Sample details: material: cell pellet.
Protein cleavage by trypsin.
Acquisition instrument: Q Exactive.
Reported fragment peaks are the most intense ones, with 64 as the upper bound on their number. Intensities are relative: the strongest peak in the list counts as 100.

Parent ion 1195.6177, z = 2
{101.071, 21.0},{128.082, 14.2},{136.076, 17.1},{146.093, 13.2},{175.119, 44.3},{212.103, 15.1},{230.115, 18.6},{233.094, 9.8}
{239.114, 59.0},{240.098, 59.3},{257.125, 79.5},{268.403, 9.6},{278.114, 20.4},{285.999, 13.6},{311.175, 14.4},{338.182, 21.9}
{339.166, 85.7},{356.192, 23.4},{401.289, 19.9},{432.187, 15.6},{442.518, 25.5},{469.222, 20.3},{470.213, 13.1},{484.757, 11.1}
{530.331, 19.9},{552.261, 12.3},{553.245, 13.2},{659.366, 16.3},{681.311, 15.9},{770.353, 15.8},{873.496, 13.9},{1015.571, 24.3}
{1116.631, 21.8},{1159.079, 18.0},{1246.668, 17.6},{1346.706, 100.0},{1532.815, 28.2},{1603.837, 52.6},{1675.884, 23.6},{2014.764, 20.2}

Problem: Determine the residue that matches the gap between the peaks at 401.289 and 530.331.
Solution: A gap of 129.042 fits glutamate (E), residue mass 129.043.

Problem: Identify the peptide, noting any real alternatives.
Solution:
  QQVMTQAASVTQ[Deamidated]TAATIEEIIR [probable]

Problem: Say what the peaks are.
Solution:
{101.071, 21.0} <a1+>,{128.082, 14.2} <unknown>,{136.076, 17.1} <unknown>,{146.093, 13.2} <unknown>,{175.119, 44.3} <y1+>,{212.103, 15.1} <int TQ-H2O>,{230.115, 18.6} <int TQ>,{233.094, 9.8} <int MT>
{239.114, 59.0} <b2-H2O+>,{240.098, 59.3} <b2-NH3+>,{257.125, 79.5} <b2+>,{268.403, 9.6} <unknown>,{278.114, 20.4} <unknown>,{285.999, 13.6} <unknown>,{311.175, 14.4} <unknown>,{338.182, 21.9} <b3-H2O+>
{339.166, 85.7} <b3-NH3+>,{356.192, 23.4} <b3+>,{401.289, 19.9} <y3+>,{432.187, 15.6} <int MTQA>,{442.518, 25.5} <unknown>,{469.222, 20.3} <b4-H2O+>,{470.213, 13.1} <b4-NH3+>,{484.757, 11.1} <unknown>
{530.331, 19.9} <y4+>,{552.261, 12.3} <unknown>,{553.245, 13.2} <unknown>,{659.366, 16.3} <y5+>,{681.311, 15.9} <unknown>,{770.353, 15.8} <b7-NH3+>,{873.496, 13.9} <y7+>,{1015.571, 24.3} <y9+>
{1116.631, 21.8} <y10+>,{1159.079, 18.0} <unknown>,{1246.668, 17.6} <unknown>,{1346.706, 100.0} <y12+>,{1532.815, 28.2} <y14+>,{1603.837, 52.6} <y15+>,{1675.884, 23.6} <unknown>,{2014.764, 20.2} <unknown>

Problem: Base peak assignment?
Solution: m/z 1346.706: y12+, the last 12 residues (TQTAATIEEIIR), charge 1+.

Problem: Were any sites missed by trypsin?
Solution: None present.